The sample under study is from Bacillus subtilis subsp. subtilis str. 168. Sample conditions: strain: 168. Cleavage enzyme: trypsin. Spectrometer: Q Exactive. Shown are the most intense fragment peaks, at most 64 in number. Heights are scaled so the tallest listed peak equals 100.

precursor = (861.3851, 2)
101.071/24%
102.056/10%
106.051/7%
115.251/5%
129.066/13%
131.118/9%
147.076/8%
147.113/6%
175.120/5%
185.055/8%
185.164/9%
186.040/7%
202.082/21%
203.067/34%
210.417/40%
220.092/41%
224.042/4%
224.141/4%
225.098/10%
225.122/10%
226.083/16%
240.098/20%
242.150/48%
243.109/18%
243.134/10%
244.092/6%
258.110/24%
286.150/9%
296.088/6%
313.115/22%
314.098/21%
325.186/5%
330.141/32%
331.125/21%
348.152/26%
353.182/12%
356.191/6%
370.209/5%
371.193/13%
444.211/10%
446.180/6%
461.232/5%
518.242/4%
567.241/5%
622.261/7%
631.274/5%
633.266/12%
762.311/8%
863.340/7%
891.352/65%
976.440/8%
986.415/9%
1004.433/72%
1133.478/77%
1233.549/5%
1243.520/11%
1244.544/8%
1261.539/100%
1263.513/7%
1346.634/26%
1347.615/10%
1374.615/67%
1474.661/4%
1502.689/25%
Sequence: ERMTDEEIEQLQNS (near certain)
Elemental formula: C68H112N20O30S
Monoisotopic mass: 1720.7574 Da
Bond coverage: 11 of 13
Taxon: Bacillus subtilis
Observed mass: 1720.756 Da
Labelled peaks:
101.071 imm. Q
102.056 a1
106.051 y1
202.082 y2-H2O
203.067 y2-NH3
220.092 y2
225.122 internal-EI-H2O
240.098 internal-EQ-H2O
242.150 internal-QL
243.109 internal-QN
243.134 internal-EI
258.110 internal-EQ
286.150 b2
330.141 y3-H2O
331.125 y3-NH3
348.152 y3
353.182 internal-IEQ-H2O
356.191 internal-LQN
370.209 internal-QLQ
371.193 internal-IEQ
444.211 y4-NH3
446.180 b7++
461.232 y4
518.242 b4
567.241 b9++
622.261 b10-H2O++
631.274 b10++
633.266 b5
762.311 b6
891.352 b7
976.440 a8
986.415 b8-H2O
1004.433 b8
1133.478 b9
1233.549 a10
1243.520 b10-H2O
1261.539 b10
1346.634 a11
1374.615 b11
1502.689 b12